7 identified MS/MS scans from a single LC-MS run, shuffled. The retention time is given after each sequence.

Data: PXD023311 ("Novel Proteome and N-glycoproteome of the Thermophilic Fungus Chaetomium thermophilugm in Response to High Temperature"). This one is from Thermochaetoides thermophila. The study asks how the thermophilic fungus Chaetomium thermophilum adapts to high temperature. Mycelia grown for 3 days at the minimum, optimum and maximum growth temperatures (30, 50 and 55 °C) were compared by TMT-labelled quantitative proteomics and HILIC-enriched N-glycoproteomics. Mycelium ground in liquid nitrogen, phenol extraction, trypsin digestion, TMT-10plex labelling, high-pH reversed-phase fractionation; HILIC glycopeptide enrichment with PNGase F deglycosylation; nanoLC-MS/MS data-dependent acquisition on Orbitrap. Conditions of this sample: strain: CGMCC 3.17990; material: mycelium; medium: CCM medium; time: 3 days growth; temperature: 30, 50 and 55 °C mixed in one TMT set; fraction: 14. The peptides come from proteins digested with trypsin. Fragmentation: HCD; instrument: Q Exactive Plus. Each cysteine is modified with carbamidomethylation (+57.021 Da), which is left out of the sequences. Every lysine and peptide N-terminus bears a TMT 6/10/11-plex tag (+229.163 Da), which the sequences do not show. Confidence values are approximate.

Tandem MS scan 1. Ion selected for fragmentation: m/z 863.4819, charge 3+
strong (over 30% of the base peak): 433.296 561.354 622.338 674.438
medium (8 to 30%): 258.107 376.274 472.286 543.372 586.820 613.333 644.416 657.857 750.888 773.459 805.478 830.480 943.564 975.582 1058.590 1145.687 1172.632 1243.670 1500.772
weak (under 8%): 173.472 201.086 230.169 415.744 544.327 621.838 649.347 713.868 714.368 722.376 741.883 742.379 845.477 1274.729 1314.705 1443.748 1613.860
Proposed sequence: LSITEGIDNAAEGLIGMLQGK, secure
Peak labels: 433.296 is y2+ | 561.354 is y3+ | 674.438 is y4+ | 975.582 is y7+ | 830.480 is b6+ | 943.564 is b7+ | 1058.590 is b8+ | 1243.670 is b10+ | 773.459 is b5+ | 805.478 is y5+ | 1172.632 is b9+ | 644.416 is b4+ | 376.274 is y1+ | 543.372 is b3+ | 1145.687 is y9+ | 258.107 is int. AEG | 1500.772 is b13+ | 1314.705 is b11+ | 544.327 is y3-NH3+ | 230.169 is intact tag | 1274.729 is y10+ | 1443.748 is b12+ | 845.477 is y6-NH3+ | 201.086 is int. AE | 1613.860 is b14+
tR = 38.4 min

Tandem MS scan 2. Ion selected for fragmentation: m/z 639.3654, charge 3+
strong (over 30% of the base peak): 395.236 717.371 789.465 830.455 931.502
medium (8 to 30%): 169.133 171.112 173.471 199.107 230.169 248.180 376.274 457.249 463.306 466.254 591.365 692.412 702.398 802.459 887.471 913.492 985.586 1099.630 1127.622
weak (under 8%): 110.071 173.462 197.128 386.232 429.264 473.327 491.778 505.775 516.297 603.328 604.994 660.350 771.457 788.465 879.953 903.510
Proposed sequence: AQSSGGLTPVPTQSK, secure
Peak labels: 789.465 is y5+ | 931.502 is b8+ | 717.371 is b6+ | 830.455 is b7+ | 395.236 is y5++ | 463.306 is y2+ | 591.365 is y3+ | 913.492 is b8-H2O+ | 692.412 is y4+ | 1127.622 is b10+ | 985.586 is y7+ | 376.274 is y1+ | 230.169 is intact tag | 169.133 is int. PV-CO | 802.459 is a7+ | 199.107 is int. TP | 1099.630 is a10+ | 171.112 is int. GL | 660.350 is b5+ | 771.457 is y5-H2O+ | 903.510 is a8+ | 603.328 is b4+ | 197.128 is int. PV | 429.264 is b2+ | 386.232 is y5-H2O++ | 516.297 is b3+
tR = 14.7 min

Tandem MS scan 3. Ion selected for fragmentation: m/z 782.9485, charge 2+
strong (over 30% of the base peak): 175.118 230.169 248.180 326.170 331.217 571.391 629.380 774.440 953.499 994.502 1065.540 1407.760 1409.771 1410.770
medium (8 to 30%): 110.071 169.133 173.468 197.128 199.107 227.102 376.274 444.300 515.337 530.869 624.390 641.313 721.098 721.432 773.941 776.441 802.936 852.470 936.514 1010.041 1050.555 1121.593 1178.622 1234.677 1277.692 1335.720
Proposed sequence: TLANYSDAIVLR, secure
Peak labels: 571.391 is y5+ | 230.169 is intact tag | 175.118 is y1+ | 994.502 is b7+ | 1065.540 is b8+ | 774.440 is p-NH3++ | 629.380 is b4+ | 331.217 is b1+ | 1121.593 is y10+ | 444.300 is b2+ | 1234.677 is y11+ | 1050.555 is y9+ | 1178.622 is b9+ | 515.337 is b3+ | 773.941 is p-H2O++ | 1277.692 is b10+ | 936.514 is y8+
tR = 25.6 min

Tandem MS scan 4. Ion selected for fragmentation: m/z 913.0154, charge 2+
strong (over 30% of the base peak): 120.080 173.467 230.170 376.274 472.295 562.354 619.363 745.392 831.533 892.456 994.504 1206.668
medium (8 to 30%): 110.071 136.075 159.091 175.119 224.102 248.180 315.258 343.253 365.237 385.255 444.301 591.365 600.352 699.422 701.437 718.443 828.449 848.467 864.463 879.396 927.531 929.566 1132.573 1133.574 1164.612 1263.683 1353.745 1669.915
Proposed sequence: IEFPYDLGVWK, secure
Peak labels: 230.170 is intact tag | 376.274 is y1+ | 472.295 is b2+ | 562.354 is y2+ | 1206.668 is y8+ | 120.080 is Imm-F | 619.363 is b3+ | 831.533 is y5+ | 994.504 is b6+ | 343.253 is b1+ | 315.258 is a1+ | 159.091 is Imm-W | 136.075 is Imm-Y | 591.365 is a3+ | 1164.612 is b8+ | 1353.745 is y9+ | 718.443 is y4+ | 1263.683 is b9+ | 444.301 is a2+
tR = 34.5 min

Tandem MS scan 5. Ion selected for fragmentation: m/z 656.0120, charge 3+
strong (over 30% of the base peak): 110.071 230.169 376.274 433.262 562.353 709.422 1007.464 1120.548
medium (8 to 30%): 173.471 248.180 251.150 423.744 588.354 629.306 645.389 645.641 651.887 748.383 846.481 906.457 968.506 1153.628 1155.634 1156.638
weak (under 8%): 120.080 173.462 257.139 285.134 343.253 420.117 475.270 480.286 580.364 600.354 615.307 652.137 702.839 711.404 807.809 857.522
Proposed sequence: STGICGSDIHFWK, secure
Peak labels: 1007.464 is b8+ | 709.422 is y3+ | 562.353 is y2+ | 110.071 is Imm-H | 376.274 is y1+ | 1120.548 is b9+ | 230.169 is intact tag | 588.354 is b4+ | 423.744 is y4++ | 846.481 is y4+ | 629.306 is b10++ | 748.383 is b5+ | 251.150 is int. IH | 475.270 is b3+ | 420.117 is int. CGSD | 285.134 is int. HF | 120.080 is Imm-F | 702.839 is b11++ | 480.286 is y5++ | 257.139 is int. HF-CO
tR = 24.2 min

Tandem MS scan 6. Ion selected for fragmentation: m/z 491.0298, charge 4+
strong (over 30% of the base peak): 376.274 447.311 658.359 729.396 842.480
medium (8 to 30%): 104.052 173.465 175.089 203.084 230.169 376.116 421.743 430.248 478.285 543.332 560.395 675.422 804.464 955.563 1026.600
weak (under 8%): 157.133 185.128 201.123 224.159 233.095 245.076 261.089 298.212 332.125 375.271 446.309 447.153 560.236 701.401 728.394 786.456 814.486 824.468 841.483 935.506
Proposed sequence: AELDALLAMEDLAK, secure
Peak labels: 447.311 is y2+ | 729.396 is b5+ | 376.274 is y1+ | 842.480 is b6+ | 658.359 is b4+ | 675.422 is y4+ | 560.395 is y3+ | 955.563 is b7+ | 430.248 is b2+ | 376.116 is int. MED | 1026.600 is b8+ | 804.464 is y5+ | 175.089 is int. AM-CO | 203.084 is int. AM | 543.332 is b3+ | 104.052 is Imm-M | 230.169 is intact tag | 185.128 is int. AL | 261.089 is int. ME | 447.153 is int. AMED | 814.486 is a6+ | 935.506 is y6+ | 157.133 is int. AL-CO | 224.159 is y2++ | 245.076 is int. ED | 332.125 is int. AME | 786.456 is y5-H2O+ | 824.468 is b6-H2O+ | 701.401 is a5+ | 233.095 is int. ME-CO | 298.212 is int. ALL
tR = 35.5 min

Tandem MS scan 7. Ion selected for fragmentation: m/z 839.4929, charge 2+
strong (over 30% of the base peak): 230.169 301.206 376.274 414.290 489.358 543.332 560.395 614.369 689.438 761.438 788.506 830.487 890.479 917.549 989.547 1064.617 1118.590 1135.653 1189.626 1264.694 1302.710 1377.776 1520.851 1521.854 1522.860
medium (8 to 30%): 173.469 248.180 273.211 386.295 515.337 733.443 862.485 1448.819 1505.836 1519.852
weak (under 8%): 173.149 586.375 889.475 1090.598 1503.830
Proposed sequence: AIEAFEVEAIK, secure
Peak labels: 376.274 is y1+ | 890.479 is b6+ | 230.169 is intact tag | 543.332 is b3+ | 301.206 is b1+ | 1118.590 is b8+ | 614.369 is b4+ | 989.547 is b7+ | 560.395 is y3+ | 1189.626 is b9+ | 1135.653 is y8+ | 414.290 is b2+ | 1064.617 is y7+ | 689.438 is y4+ | 1264.694 is y9+ | 788.506 is y5+ | 761.438 is b5+ | 917.549 is y6+ | 1302.710 is b10+ | 489.358 is y2+ | 830.487 is p-H2O++ | 1377.776 is y10+ | 386.295 is a2+ | 273.211 is a1+ | 515.337 is a3+ | 862.485 is a6+ | 733.443 is a5+ | 586.375 is a4+ | 1090.598 is a8+
tR = 29.4 min